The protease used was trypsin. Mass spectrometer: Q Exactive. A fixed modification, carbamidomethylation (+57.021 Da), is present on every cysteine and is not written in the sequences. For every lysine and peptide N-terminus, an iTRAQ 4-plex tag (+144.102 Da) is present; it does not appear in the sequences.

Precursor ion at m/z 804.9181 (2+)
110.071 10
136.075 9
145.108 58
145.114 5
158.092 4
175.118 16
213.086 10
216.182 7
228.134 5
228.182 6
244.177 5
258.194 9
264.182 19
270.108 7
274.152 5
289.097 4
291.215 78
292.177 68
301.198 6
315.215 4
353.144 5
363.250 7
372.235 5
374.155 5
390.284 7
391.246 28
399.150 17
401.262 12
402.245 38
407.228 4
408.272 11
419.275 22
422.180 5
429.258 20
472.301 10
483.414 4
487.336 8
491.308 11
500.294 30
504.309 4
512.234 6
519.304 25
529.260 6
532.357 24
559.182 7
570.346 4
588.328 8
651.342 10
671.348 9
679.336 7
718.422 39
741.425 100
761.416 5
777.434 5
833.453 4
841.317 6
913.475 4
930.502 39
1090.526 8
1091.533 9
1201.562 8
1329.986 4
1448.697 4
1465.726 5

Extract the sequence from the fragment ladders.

From precursor m/z 804.9181 and charge 2+, the neutral mass comes to 1607.822 Da.

y series, reading in from the C-terminus, initial value water plus a proton (19.018):
y1 291.215: +272.197 = K(+144.10)
y2 419.275: +128.060 = Q
y3 532.357: +113.082 = L/I
y(n) 718.422: +186.065 = possibly W, or A + D, or E + G
y(n) 833.453: +115.031 = D
y(n) 930.502: +97.049 = P
y(n) 1090.526: +160.024 = C(+57.02)
Delta mass, final y ion to intact peptide (MH+): 518.30 = an unresolved gap

b ladder from the N-terminus, baseline proton = 1.007:
b1 292.177: +291.170 = F with the terminal +144.10
b2 391.246: +99.069 = V
b3 519.304: +128.058 = Q
b4 679.336: +160.032 = C(+57.02)

These steps get as far as FVQCPD(186.065 Da)LQK, leaving the gaps open. L = Leu or Ile.

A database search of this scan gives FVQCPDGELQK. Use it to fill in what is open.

Gap 186.065 -> GE (186.064)
Total: 1607.822 Da calculated, 1607.822 Da from the precursor.

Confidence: 99%
Matched peaks:
mz,ion
145.108,whole tag
213.086,int PD
228.134,int VQ
264.182,a1
270.108,int PDG
289.097,int QC
291.215,y1
292.177,b1
363.250,a2
391.246,b2
399.150,int PDGE
401.262,y2-H2O
402.245,y2-NH3
419.275,y2
491.308,a3
512.234,int PDGEL
519.304,b3
532.357,y3
651.342,a4
679.336,b4
718.422,y5
833.453,y6
913.475,y7-NH3
930.502,y7
1090.526,y8
1091.533,y8 isotope
1201.562,y9-NH3